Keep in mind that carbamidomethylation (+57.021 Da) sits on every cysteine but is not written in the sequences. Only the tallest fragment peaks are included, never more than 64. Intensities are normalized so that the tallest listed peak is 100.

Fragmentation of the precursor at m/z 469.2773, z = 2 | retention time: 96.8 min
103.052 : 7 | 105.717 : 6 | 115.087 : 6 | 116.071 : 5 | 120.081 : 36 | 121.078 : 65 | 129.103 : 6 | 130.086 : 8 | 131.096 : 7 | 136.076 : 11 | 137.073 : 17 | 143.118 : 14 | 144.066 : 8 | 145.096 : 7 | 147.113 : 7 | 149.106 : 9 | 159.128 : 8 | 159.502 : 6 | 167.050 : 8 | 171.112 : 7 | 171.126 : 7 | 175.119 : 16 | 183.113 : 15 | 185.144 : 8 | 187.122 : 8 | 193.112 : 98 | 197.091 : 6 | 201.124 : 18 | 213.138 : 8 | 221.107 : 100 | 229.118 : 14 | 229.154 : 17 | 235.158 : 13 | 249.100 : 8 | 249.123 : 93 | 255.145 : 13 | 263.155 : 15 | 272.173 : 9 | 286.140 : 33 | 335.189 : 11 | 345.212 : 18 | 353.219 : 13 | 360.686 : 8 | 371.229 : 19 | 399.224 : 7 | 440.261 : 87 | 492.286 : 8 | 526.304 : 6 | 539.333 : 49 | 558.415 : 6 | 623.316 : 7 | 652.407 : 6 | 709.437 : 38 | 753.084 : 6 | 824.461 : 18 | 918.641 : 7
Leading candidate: LDGIVPAPR - 99%
Mods: none | Chemical formula: C42H72N12O12 | Backbone bonds with an ion: 7 of 8 | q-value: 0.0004 | Order taken from the database: P6-A7
Fragment matches: 175.119 = y1+; 272.173 = y2+; 440.261 = y4+; 539.333 = y5+; 652.407 = y6+; 709.437 = y7+; 824.461 = y8+; 229.118 = b2+; 286.140 = b3+; 399.224 = b4+; 255.145 = y2-NH3+; 201.124 = a2+; 371.229 = a4+

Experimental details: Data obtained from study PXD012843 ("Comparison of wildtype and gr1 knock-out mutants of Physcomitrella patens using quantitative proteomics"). Organism: Physcomitrium patens. Conditions of this sample: material: protonema; treatment: low light; mixed genotypes: wild type background (plastid roGFP2 sensor line) and gr1 knockout. Digest: trypsin. Instrument = Q Exactive; fragmentation = HCD.